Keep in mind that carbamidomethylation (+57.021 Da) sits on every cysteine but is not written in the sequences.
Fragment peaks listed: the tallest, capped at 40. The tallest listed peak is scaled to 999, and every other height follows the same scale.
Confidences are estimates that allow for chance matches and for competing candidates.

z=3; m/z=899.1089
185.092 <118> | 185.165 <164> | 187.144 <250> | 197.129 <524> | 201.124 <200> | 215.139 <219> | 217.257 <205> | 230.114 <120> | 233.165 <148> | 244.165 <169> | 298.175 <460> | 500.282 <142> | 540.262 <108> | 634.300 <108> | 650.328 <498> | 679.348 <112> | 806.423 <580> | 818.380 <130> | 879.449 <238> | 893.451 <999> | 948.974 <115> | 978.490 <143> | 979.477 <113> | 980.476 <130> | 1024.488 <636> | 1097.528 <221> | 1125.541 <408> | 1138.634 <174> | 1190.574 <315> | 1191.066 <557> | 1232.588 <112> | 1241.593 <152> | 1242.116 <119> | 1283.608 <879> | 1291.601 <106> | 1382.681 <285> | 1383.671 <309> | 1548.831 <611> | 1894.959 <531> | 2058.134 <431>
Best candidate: LTTPSYGDLN[+0.9840]HLVSATMSGVTTCLR
Confidence in the match: 75%
Close rivals: another sequence or form (confidence 25%)
Marked peaks: y5 650.328, y7 +GV 806.423, y8 +S 893.451, y9 +M 1024.488, y10 +T 1125.541, y12 +SA 1283.608, y13 +V 1382.681, y22 2+ 1190.574, y24 2+ +TT 1291.601, b2 +LT 215.139, y18-H2O 2+ 979.477, y23-NH3 2+ 1232.588, b2-H2O 197.129, b3-H2O 298.175, a2 187.144, internal PS 185.092, internal VT 201.124, y22 2+ 13C 1191.066

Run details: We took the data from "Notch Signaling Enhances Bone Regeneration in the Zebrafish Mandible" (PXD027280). The origin of the sample is Danio rerio. Sample details: material: regenerating mandible tissue. enzyme=trypsin. Measurements were performed with Q Exactive HF as the instrument. Where isotope peaks gave a fragment's charge, it was converted to its singly charged m/z.